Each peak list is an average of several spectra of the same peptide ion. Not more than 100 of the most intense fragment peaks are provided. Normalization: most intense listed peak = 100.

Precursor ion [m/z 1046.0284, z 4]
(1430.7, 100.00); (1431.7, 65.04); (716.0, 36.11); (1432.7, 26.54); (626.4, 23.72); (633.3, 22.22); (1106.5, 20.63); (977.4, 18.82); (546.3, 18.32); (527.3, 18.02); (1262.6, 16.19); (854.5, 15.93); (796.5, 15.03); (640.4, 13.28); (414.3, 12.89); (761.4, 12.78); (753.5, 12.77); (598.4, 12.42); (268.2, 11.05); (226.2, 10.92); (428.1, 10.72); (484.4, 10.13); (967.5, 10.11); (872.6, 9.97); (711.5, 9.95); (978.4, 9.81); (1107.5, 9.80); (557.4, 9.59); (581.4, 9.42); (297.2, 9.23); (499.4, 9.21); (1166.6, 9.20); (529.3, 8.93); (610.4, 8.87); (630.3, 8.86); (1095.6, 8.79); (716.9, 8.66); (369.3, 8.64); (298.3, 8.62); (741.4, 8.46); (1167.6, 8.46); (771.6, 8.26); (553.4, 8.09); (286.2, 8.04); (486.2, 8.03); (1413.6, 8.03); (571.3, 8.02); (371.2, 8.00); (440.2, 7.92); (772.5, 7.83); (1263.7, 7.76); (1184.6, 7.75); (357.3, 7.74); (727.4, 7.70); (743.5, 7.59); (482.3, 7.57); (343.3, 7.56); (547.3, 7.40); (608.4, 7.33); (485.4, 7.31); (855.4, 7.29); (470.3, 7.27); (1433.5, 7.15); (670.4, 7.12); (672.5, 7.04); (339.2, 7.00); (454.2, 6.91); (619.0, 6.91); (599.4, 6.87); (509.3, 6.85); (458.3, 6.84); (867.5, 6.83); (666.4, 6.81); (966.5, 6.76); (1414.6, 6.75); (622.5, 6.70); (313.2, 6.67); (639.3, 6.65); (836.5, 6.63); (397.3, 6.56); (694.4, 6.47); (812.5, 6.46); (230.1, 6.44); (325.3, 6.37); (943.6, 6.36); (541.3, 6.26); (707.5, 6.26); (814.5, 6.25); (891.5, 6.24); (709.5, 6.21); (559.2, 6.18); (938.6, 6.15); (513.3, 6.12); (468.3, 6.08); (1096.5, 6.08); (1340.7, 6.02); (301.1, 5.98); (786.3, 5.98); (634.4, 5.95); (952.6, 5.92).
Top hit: ITALGDTVTIQALSGN[+0.9840]GEALLALLDN[+0.9840]ALPAGVESEQSPNC[+57.0215]R
Chance of being right: 90%
Modifications: deamidation on N16, deamidation on N26 and carbamidomethylation on C40 | Calculated monoisotopic mass: 4180.0845 Da | Explained intensity: 46% | Cleavages seen: 13 of 40 | From protein: Anthranilate synthase component 1 (trpE, P00895)
Identified fragments: 1430.7 y13; 1431.7 y13 isotope; 716.0 y13²⁺; 633.3 y5; 1106.5 y9; 977.4 y8; 546.3 y4; 1262.6 y11; 854.5 b9-H2O; 761.4 y6; 753.5 b8-H2O; 268.2 b3-H2O; 967.5 b10-H2O; 872.6 b9; 978.4 y8 isotope; 1107.5 y9 isotope; 557.4 b11²⁺; 529.3 y4-NH3; 1095.6 b11-H2O; 771.6 b8; 553.4 b6-H2O; 286.2 b3; 1413.6 y13-NH3; 571.3 b6; 1263.7 y11 isotope; 547.3 y4 isotope; 855.4 b9-H2O isotope; 672.5 b7; 1414.6 y13-NH3 isotope; 1096.5 b11-H2O isotope; 634.4 y5 isotope

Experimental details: Sample source (organism): Escherichia coli. How were the ions fragmented? By HCD. The fragment scans are low resolution (about ±0.5 m/z).